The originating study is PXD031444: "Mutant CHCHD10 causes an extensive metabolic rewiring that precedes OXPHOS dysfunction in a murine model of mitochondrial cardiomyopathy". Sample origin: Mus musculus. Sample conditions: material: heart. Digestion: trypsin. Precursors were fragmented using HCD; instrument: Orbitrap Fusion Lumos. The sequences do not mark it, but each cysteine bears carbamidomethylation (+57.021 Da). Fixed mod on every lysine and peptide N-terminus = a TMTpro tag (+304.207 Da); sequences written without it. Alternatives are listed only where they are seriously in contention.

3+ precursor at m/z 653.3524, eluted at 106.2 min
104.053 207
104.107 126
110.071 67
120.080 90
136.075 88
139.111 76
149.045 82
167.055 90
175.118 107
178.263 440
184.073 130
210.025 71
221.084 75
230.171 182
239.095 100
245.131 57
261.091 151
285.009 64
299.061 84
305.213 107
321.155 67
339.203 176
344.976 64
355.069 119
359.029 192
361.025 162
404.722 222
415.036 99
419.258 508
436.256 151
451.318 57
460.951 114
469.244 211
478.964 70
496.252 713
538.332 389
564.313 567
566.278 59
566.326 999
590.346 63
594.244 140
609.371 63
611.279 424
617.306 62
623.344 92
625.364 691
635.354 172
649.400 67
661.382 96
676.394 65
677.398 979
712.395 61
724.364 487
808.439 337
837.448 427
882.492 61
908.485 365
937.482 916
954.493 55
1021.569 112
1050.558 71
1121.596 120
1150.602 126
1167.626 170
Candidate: MQLMELAILN(+0.98)GTYR 0.99
Modified residues: deamidation on N10
Molecular formula: C80[13C]7H145N19[15N]2O25S2
Calculated mass: 1957.0337 Da
Precursor error: +0.8 ppm
Share of listed intensity explained: 49%
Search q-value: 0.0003
Protein: KH domain-containing RNA-binding protein QKI (Qki, Q9QYS9)
Location: 192-205
Order taken from the database: G11-Y13
Fragment ions: 104.053 -> immonium M, 136.075 -> immonium Y, 175.118 -> y1, 245.131 -> int(LM), 261.091 -> int(ME), 305.213 -> whole tag, 321.155 -> y2-NH3, 436.256 -> b1, 496.252 -> y4, 564.313 -> b2, 611.279 -> y5, 649.400 -> a3, 677.398 -> b3, 724.364 -> y6, 808.439 -> b4, 837.448 -> y7, 908.485 -> y8, 937.482 -> b5, 1021.569 -> y9, 1050.558 -> b6, 1121.596 -> b7, 1150.602 -> y10